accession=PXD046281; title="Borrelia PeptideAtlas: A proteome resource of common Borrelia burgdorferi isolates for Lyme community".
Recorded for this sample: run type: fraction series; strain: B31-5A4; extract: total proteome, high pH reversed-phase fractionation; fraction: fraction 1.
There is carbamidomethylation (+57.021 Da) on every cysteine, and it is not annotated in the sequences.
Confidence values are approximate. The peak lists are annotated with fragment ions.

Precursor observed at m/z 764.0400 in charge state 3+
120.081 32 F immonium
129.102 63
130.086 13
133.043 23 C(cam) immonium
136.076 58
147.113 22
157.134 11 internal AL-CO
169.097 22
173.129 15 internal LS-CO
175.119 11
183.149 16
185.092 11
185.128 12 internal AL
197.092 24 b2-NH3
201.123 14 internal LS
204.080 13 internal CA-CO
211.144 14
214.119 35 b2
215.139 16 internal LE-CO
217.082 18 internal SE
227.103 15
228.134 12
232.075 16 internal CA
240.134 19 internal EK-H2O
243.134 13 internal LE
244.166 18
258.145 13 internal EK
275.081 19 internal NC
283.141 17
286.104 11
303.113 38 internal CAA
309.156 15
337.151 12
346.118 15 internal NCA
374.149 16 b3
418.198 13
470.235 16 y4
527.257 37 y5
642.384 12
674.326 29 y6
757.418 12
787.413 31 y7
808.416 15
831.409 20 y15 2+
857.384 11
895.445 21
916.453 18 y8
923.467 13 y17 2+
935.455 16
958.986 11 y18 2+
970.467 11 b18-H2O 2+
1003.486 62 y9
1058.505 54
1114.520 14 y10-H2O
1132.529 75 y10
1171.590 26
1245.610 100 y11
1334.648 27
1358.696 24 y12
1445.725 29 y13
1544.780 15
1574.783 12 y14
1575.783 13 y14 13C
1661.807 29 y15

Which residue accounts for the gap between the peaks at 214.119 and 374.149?
The interval measures 160.030 and matches cysteine (C) with carbamidomethylation, residue mass 160.031.

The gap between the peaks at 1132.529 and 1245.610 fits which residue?
The gap is 113.081, which matches leucine or isoleucine (L/I), residue mass 113.084.

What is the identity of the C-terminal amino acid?
G (glycine).

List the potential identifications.
VNCAALSESILESELFGHEKG
Assignment confidence: 0.99